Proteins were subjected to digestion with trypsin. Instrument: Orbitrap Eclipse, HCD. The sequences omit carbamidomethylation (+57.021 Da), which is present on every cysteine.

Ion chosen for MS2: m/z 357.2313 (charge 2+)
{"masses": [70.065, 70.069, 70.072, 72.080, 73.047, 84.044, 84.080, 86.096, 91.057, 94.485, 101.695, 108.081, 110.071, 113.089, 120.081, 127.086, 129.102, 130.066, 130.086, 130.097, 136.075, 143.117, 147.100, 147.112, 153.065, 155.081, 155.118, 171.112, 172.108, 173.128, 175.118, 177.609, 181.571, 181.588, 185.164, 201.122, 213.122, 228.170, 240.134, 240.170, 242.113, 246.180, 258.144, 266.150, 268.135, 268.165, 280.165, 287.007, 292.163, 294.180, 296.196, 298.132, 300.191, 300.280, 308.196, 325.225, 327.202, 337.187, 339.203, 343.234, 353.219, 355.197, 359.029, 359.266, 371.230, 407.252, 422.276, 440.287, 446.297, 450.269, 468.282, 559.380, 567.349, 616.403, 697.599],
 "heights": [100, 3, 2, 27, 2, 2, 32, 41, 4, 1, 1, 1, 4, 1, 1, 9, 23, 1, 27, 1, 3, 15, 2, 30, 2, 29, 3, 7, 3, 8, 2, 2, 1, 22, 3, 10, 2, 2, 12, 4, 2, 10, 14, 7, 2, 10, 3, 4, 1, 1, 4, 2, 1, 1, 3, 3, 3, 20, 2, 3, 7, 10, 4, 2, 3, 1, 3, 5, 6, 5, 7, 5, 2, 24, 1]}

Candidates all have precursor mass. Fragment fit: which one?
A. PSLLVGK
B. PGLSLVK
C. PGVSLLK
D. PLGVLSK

Choose B, PGLSLVK. Matches (b and y ions) = 3 for A, 11 for B, 5 for C and 5 for D.

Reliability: 99%
Peak assignments:
  70.065 imm P
  86.096 imm L/I
  84.080 imm K-NH3
  147.112 y1
  155.081 b2
  130.086 y1-NH3
  72.080 imm V
  616.403 y6
  129.102 y1-H2O
  337.187 b4-H2O
  143.117 int(GL-CO)
  258.144 int(GLS)
  240.134 int(GLS-H2O)
  355.197 b4
  201.122 int(LS)
  268.165 b3
  246.180 y2
  127.086 a2
  173.128 int(LS-CO)
  468.282 b5
  171.112 int(GL)
  446.297 y4
  559.380 y5
  440.287 a5
  450.269 b5-H2O
  240.170 a3
  371.230 int(GLSL)
  327.202 a4
  359.266 y3
  567.349 b6
  228.170 y2-H2O
  300.191 y6-NH3++